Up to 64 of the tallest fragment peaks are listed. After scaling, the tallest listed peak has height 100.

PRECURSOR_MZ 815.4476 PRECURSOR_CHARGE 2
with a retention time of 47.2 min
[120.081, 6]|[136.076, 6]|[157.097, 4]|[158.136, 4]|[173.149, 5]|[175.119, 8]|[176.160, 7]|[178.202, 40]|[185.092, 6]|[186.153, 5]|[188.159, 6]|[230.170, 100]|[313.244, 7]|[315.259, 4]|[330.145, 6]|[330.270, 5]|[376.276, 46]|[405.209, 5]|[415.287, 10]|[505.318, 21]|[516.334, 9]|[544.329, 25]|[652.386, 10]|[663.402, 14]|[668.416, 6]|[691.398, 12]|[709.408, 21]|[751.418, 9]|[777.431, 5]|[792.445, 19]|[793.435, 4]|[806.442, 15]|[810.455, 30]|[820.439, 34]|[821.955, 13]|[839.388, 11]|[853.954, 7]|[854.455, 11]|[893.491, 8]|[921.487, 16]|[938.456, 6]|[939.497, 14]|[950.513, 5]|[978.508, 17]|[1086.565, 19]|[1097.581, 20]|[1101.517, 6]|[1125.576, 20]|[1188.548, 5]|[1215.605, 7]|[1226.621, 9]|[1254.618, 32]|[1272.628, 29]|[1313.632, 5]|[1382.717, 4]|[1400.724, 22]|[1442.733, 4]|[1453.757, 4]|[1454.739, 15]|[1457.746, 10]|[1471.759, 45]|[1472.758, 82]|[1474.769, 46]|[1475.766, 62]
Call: K(tmt)GEFETGFEK(tmt) (80%) or (tmt)-KGEFETGFEK(tmt) (15%)
Same sequence; the site is what is uncertain.
Fragment assignments under the best match:
120.081,F immonium
230.170,whole tag
330.270,a1
376.276,y1
415.287,b2
505.318,y2
516.334,a3
544.329,b3
652.386,y3
663.402,a4
691.398,b4
709.408,y4
792.445,y5-H2O
793.435,y5-NH3
806.442,parent-H2O^2
810.455,y5
820.439,b5
893.491,a6
921.487,b6
939.497,y6
950.513,a7
978.508,b7
1086.565,y7
1097.581,a8
1125.576,b8
1215.605,y8
1226.621,a9
1254.618,b9
1272.628,y9

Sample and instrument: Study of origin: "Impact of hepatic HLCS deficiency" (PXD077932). Species of origin: Mus musculus. The protein sample was treated with trypsin for digestion. Measured on Orbitrap Fusion Lumos (HCD).